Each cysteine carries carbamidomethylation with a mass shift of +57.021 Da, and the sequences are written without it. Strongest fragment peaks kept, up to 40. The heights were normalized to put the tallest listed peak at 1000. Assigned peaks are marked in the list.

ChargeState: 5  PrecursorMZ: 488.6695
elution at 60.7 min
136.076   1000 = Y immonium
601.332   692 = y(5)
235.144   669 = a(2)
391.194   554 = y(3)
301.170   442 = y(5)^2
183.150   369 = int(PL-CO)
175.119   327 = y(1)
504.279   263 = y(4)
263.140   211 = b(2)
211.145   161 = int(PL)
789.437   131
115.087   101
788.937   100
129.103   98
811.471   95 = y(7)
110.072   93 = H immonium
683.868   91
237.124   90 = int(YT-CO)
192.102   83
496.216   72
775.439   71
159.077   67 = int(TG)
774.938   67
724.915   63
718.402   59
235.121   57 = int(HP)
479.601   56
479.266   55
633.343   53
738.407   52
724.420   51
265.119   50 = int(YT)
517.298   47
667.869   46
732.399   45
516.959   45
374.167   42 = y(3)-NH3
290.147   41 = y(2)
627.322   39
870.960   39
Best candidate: VYTGAEHPHVAQKPLPLPITDR
Posterior probability: 0.90
Other possibilities: none
PTMs: none | Elemental formula: C111H175N31O31 | Precursor error: +1.7 ppm | Bond coverage: 7 of 21 | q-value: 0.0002 | Order not shown by the fragments: V1-Y2, T3-L15, P16-L17

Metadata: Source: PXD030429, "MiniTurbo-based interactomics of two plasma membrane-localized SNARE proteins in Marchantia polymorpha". The biological source of the sample is Marchantia polymorpha. Proteins were subjected to digestion with trypsin. How were the spectra acquired? On Q Exactive, using HCD.